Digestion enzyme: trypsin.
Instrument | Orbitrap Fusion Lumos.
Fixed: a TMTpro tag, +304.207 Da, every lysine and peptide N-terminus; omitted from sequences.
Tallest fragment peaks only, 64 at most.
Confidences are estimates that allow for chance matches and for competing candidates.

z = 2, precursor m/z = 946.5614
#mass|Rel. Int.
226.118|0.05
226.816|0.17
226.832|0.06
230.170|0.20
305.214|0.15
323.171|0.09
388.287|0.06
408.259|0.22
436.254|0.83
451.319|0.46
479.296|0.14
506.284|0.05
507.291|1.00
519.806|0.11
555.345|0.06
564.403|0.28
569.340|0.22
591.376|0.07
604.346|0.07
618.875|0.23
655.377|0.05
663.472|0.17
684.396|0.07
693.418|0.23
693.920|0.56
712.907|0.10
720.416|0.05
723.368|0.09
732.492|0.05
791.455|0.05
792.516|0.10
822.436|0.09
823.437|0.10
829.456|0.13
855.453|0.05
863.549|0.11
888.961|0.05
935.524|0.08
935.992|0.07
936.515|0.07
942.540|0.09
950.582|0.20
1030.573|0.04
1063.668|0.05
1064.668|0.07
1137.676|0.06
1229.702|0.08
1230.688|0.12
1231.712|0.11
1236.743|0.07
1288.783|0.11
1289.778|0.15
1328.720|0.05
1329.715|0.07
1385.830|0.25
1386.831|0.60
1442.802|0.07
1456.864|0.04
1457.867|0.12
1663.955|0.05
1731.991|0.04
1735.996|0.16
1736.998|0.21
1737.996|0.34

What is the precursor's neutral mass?
Applying (m/z − 1.00728) × 2 yields 1891.108 Da.

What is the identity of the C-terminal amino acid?
K, lysine.

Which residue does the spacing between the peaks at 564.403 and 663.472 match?
It works out to 99.069, which fits valine (V) (residue mass 99.068).

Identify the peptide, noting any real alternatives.
MAPPQISAEVLK
Confidence: 99%

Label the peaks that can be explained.
226.118: int PQ | 305.214: whole tag | 323.171: int PPQ | 408.259: a1+ | 436.254: b1+ | 451.319: y1+ | 479.296: a2+ | 507.291: b2+ | 564.403: y2+ | 604.346: b3+ | 663.472: y3+ | 693.418: y10++ | 792.516: y4+ | 829.456: b5+ | 863.549: y5+ | 942.540: b6+ | 950.582: y6+ | 1063.668: y7+ | 1288.783: y9+ | 1289.778: y9+ isotope | 1328.720: b10+ | 1329.715: b10+ isotope | 1385.830: y10+ | 1456.864: y11+

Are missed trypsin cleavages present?
It has none.

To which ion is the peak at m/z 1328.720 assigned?
mz=1328.720; ion=b10+; description=the first 10 residues (MAPPQISAEV), charge 1+